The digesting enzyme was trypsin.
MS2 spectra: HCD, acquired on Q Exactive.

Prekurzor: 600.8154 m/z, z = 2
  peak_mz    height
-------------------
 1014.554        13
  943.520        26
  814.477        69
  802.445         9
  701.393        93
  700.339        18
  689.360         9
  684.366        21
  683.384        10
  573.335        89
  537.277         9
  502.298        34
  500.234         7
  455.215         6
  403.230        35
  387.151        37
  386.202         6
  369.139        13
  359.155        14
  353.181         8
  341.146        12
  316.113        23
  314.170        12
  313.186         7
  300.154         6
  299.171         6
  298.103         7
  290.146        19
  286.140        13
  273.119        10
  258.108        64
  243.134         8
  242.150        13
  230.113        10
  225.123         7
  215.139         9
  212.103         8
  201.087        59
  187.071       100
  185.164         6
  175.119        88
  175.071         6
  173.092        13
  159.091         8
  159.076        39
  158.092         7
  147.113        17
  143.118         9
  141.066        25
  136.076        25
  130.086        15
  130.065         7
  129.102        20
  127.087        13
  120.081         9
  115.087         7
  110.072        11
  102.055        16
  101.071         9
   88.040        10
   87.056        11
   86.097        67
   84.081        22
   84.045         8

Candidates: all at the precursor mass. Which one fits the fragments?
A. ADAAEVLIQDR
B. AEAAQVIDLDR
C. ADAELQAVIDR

C, that is, ADAELQAVIDR.

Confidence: confident, 99%
Marked peaks: 175.119 [y1+] | 290.146 [y2+] | 403.230 [y3+] | 502.298 [y4+] | 573.335 [y5+] | 701.393 [y6+] | 814.477 [y7+] | 943.520 [y8+] | 1014.554 [y9+] | 187.071 [b2+] | 258.108 [b3+] | 387.151 [b4+] | 500.234 [b5+] | 158.092 [y1-NH3+] | 273.119 [y2-NH3+] | 386.202 [y3-NH3+] | 683.384 [y6-H2O+] | 684.366 [y6-NH3+] | 369.139 [b4-H2O+] | 159.076 [a2+] | 230.113 [a3+] | 359.155 [a4+] | 173.092 [int AE-CO] | 201.087 [int AE] | 215.139 [int EL-CO] | 225.123 [int EL-H2O] | 242.150 [int LQ] | 243.134 [int EL] | 298.103 [int DAE-H2O] | 299.171 [int QAV] | 313.186 [int LQA] | 314.170 [int AEL] | 316.113 [int DAE] | 84.045 [Imm-E-H2O] | 86.097 [Imm-L/I] | 88.040 [Imm-D] | 101.071 [Imm-Q] | 102.055 [Imm-E]